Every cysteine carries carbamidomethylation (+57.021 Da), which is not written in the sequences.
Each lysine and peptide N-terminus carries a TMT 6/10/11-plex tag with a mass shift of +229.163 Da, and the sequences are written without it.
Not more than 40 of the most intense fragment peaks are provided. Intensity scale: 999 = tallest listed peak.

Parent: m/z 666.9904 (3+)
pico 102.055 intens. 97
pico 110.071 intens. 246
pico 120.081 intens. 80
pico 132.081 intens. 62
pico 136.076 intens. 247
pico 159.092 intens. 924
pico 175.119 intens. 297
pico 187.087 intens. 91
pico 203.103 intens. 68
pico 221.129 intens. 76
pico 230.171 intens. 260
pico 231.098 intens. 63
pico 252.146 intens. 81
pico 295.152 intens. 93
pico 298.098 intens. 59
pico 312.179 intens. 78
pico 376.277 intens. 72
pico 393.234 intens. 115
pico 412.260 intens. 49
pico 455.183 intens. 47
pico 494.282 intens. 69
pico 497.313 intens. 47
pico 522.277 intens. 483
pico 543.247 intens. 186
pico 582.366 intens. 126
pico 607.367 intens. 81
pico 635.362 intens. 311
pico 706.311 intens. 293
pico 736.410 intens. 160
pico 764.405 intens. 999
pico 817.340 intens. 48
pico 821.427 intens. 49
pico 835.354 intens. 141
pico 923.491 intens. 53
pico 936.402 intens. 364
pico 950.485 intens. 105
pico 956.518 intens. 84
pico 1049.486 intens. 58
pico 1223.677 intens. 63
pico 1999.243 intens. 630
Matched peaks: imm. E (102.055), imm. H (110.071), imm. Y (136.076), imm. W (159.092), y1 (175.119), int TE-28 (203.103), cleaved tag (230.171), int TE (231.098), y2-17 (295.152), int CH (298.098), y2 (312.179), b1 (393.234), y3-17 (455.183), a2 (494.282), b2 (522.277), y4 (543.247), a3 (607.367), b3 (635.362), y5 (706.311), a4 (736.410), b4 (764.405), y6-18 (817.340), y6 (835.354), y7 (936.402), b5 (950.485), y8 (1049.486)
Top hit: YEIEWITEYACHR
Estimated probability: 0.99
Mods: only the fixed ones
Chemical formula: C88[13C]4H132N21[15N]O26S
Mass error: -0.7 ppm
Explained intensity: 79%
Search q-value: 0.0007
From protein: Cation-independent mannose-6-phosphate receptor (IGF2R, P11717)
Neutral mass: 1997.949 Da
Residues whose order the peaks leave open: A10-C11

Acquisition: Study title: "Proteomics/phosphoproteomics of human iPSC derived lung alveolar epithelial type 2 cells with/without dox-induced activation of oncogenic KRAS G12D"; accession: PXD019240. The biological source of the sample is Homo sapiens. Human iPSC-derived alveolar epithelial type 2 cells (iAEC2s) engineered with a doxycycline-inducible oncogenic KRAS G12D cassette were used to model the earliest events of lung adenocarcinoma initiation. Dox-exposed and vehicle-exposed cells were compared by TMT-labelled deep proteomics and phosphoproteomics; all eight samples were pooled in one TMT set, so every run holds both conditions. Experimental condition: strain: iPSC line with NKX2-1 GFP and SFTPC tdTomato reporters; material: iPSC-derived alveolar epithelial type 2 cells; genotype: doxycycline-inducible KRAS G12D in AAVS1; extract: whole proteome; tmt mix: doxycycline vs vehicle. Protein cleavage by trypsin. Instrument: Q Exactive HF-X. Fragment peaks have been charge-reduced to 1+ wherever their charge could be determined.